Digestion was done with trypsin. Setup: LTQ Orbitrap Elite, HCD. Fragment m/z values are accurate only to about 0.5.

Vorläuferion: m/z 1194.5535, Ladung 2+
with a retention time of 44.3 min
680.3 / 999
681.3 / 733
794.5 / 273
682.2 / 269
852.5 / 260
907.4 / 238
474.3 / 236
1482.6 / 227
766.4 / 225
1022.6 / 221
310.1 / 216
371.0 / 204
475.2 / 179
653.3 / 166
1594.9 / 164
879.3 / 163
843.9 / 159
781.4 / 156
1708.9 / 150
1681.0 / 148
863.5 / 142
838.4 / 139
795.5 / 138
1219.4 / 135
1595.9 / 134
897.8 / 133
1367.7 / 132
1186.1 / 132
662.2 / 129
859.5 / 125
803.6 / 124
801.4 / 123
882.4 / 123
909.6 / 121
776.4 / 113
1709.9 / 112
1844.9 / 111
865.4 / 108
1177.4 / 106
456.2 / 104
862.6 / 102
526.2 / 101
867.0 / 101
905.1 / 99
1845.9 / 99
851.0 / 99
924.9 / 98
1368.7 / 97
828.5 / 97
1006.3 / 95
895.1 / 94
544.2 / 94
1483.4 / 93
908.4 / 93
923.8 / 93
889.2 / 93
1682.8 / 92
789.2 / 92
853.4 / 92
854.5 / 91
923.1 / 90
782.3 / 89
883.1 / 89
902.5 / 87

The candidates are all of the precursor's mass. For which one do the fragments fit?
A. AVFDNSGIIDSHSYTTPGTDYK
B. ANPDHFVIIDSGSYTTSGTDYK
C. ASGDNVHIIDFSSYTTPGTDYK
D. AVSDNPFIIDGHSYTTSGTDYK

C, ASGDNVHIIDFSSYTTPGTDYK. Matched b and y ions by option: 7 for A, 5 for B, 16 for C and 4 for D.

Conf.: firm
Ion assignments: y2 (310.1) | y4 or b6-H2O (526.2) | b6 (544.2) | a7 (653.3) | y6 (680.3) | a8 (766.4) | b8-H2O (776.4) | y7 (781.4) | y7 iso1 (782.3) | b8 (794.5) | b8 iso1 (795.5) | y8-NH3 (865.4) | y8 (882.4) | b9 (907.4) | b9 iso1 (908.4) | y16 2+ or b18-H2O 2+ (923.1) | b10 (1022.6) | y11 (1219.4) | y14 (1594.9) | y14 iso1 (1595.9) | b16 (1708.9) | b16 iso1 (1709.9) | y16 or b18-H2O (1844.9)